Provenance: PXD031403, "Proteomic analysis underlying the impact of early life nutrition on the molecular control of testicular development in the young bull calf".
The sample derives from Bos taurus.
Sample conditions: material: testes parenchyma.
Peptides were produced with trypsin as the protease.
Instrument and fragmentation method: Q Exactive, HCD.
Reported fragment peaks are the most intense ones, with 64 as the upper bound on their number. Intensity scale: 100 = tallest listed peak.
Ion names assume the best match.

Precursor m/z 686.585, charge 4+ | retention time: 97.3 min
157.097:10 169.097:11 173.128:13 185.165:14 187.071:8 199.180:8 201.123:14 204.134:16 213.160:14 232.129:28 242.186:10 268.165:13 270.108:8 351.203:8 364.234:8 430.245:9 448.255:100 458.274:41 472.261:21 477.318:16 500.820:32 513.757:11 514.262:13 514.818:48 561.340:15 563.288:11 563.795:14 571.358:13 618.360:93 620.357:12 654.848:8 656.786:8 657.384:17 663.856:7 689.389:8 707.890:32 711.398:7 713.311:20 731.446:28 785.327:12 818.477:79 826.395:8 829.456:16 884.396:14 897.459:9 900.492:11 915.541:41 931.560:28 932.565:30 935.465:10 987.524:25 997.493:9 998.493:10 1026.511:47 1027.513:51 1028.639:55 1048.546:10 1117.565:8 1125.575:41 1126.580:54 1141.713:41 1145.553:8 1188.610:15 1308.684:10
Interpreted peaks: 656.786 b13++ | 657.384 y5 | 713.311 b14++ | 829.456 y7 | 900.492 y8 | 987.524 y9 | 1027.513 y19++
Best hit: NGANEGFHEAVGEIMSLSAATPHYLK
Chance of being right: 0.90
Chemical formula: C120H183N33O39S
Monoisotopic mass: 2742.3072 Da
Backbone bonds with an ion: 7 of 25
Protein match: Angiotensin-converting enzyme 2 (ACE2, Q58DD0)
Protein positions: 393-418
Species: Bos taurus
Measured neutral mass: 2742.311 Da
Apparently also in the isolation window: KLPGDVTEGEVISLGLPFGK (3+), giving 204.134 y2 | 242.186 b2 | 351.203 y3 | 448.255 y4 | 561.340 y5 | 618.360 y6 | 711.398 b7 | 731.446 y7 | 818.477 y8 | 931.560 y9 | 1026.511 b10 | 1125.575 b11